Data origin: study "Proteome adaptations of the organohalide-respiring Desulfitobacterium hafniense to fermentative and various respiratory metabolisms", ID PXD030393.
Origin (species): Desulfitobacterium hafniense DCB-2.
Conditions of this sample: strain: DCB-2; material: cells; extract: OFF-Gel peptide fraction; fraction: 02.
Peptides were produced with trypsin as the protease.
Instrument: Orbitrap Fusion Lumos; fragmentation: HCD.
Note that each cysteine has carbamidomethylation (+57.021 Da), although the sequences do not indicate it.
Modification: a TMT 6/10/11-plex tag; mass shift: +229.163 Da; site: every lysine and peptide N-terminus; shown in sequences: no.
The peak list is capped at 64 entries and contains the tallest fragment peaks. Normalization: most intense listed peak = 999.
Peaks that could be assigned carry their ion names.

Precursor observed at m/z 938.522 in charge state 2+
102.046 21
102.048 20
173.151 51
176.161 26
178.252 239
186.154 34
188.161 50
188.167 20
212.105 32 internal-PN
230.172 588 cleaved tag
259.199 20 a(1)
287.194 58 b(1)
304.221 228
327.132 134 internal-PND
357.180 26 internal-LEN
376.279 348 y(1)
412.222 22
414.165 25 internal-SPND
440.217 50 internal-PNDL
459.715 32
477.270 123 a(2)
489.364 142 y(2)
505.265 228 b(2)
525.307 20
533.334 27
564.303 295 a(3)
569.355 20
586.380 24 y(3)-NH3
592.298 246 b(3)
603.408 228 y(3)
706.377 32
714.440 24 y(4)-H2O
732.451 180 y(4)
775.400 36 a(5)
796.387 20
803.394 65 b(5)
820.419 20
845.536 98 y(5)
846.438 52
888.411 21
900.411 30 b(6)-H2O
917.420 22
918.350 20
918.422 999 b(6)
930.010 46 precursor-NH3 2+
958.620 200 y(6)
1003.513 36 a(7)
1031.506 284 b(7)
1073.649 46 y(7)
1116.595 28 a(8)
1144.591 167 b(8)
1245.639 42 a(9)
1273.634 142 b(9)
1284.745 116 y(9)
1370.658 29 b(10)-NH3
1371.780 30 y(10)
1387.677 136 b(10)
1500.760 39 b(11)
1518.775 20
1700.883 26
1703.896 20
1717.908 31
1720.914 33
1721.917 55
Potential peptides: {"GW[+31.9898]SPNDLLENLK": "highly likely"}
Modifications: dioxidation on W2 | Formula: C78[13C]8H136N18[15N]2O26 | Intensity explained: 82% | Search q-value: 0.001 | Precursor neutral mass: 1875.029 Da | Order not fixed by the main ion series: P4-N5